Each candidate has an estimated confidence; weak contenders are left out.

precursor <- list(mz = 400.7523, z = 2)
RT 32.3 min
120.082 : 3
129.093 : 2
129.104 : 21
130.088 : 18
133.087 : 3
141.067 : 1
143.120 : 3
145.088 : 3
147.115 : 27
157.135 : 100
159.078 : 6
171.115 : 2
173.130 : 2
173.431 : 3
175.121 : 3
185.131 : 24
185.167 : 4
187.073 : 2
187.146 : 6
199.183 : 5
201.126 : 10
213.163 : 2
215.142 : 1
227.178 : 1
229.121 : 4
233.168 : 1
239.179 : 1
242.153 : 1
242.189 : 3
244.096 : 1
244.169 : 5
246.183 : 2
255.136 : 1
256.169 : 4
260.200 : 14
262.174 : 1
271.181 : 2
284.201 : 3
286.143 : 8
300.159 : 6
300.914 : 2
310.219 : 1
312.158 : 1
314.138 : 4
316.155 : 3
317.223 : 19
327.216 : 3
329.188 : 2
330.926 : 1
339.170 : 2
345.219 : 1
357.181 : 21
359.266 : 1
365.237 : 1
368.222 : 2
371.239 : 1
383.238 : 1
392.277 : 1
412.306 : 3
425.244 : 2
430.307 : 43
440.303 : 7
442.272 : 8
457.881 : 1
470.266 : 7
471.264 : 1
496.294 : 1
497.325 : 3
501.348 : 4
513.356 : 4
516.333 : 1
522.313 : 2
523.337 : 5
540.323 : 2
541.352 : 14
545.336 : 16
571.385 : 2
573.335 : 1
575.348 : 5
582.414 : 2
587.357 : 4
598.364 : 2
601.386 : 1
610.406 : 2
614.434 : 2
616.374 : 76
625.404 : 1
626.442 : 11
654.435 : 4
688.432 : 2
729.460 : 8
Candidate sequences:
1. AIDLQIK - 75%
2. ALDLVAAK - 15%
The fragments do not clearly separate these candidates.
Peak annotations for the first candidate: 147.115 (y(1)), 260.200 (y(2)), 501.348 (y(4)), 616.374 (y(5)), 729.460 (y(6)), 365.237 (y(6)++), 185.131 (b(2)), 300.159 (b(3)), 129.104 (y(1)-H2O), 130.088 (y(1)-NH3), 242.189 (y(2)-H2O), 598.364 (y(5)-H2O), 157.135 (a(2)), 201.126 (internal ID-CO), 229.121 (internal ID), 242.153 (internal LQ), 357.181 (internal DLQ), 470.266 (internal IDLQ)

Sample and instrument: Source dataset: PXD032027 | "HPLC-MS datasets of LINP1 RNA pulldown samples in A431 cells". Species: Homo sapiens. Protein digestion was performed with trypsin. Acquisition details: instrument Orbitrap Fusion, fragmentation HCD.